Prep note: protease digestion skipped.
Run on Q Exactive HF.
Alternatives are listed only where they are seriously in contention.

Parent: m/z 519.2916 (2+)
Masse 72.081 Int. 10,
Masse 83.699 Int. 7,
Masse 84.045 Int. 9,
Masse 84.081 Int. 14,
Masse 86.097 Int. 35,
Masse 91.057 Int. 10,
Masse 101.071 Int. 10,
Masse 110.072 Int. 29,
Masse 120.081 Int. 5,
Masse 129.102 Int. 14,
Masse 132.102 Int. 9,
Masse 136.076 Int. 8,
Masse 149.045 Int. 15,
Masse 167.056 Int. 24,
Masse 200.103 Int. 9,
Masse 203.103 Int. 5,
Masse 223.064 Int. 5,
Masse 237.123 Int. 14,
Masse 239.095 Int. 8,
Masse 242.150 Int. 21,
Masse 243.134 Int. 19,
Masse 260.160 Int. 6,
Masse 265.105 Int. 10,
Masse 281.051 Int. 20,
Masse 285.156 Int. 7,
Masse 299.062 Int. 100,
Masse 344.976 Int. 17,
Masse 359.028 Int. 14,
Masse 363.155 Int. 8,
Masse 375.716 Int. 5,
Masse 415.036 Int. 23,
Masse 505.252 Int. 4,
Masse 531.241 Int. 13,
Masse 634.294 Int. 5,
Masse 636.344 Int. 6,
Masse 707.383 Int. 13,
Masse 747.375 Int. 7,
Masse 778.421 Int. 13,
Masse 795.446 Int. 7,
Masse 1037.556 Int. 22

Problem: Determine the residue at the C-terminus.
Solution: Residue: leucine or isoleucine (L/I).

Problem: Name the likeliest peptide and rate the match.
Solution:
  HQKELAAQL (very strong)

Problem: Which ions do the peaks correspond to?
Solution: imm(E-H2O) at 84.045; imm(K-NH3) at 84.081; imm(L/I) at 86.097; imm(Q) at 101.071; imm(H) at 110.072; y1 at 132.102; y2-H2O at 242.150; y2-NH3 at 243.134; y2 at 260.160; b4-H2O at 505.252; b5 at 636.344; b6 at 707.383; b7 at 778.421